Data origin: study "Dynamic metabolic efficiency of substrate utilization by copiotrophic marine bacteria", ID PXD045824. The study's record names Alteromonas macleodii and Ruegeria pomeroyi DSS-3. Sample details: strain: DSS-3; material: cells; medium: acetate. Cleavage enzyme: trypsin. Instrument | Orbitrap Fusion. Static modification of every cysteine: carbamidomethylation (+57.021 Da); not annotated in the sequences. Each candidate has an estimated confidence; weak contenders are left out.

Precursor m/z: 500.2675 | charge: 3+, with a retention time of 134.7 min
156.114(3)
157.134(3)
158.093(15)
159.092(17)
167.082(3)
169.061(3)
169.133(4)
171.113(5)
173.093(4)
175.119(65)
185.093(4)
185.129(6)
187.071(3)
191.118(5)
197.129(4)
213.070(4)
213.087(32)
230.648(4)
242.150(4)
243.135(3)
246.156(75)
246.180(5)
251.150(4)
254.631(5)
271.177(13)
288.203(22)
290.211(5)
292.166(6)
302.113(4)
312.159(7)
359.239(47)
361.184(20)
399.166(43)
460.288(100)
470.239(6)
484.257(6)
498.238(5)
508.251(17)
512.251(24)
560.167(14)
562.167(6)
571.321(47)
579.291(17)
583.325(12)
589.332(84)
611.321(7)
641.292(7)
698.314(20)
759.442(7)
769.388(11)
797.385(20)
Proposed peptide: VPDWLEGLETAIR
Assignment confidence: 0.99
Modifications: none | Monoisotopic mass: 1497.7827 Da | Error: -1.4 ppm | Precursor neutral mass: 1497.781 Da | Order taken from the database: V1-P2
Peak identities: {"y4": 460.288, "y5": 589.332, "y1": 175.119, "y3": 359.239, "y5-H2O": 571.321, "int. PDW": 399.166, "int. PD": 213.087, "int. PDWL": 512.251, "y2": 288.203, "b7": 797.385, "int. PDWLEG": 698.314, "imm(W)": 159.092, "y1-NH3": 158.093, "y2-NH3": 271.177, "a5": 583.325, "a7": 769.388, "b3": 312.159, "y7": 759.442, "int. PDWLE": 641.292, "b5": 611.321, "a4": 470.239, "int. AI": 185.129, "b4": 498.238, "int. GL": 171.113, "y4(2+)": 230.648, "int. PD-CO": 185.093, "int. DW": 302.113, "int. TA": 173.093, "b2": 197.129, "a2": 169.133, "int. EG": 187.071, "int. AI-CO": 157.134, "int. LE": 243.135, "int. EG-H2O": 169.061}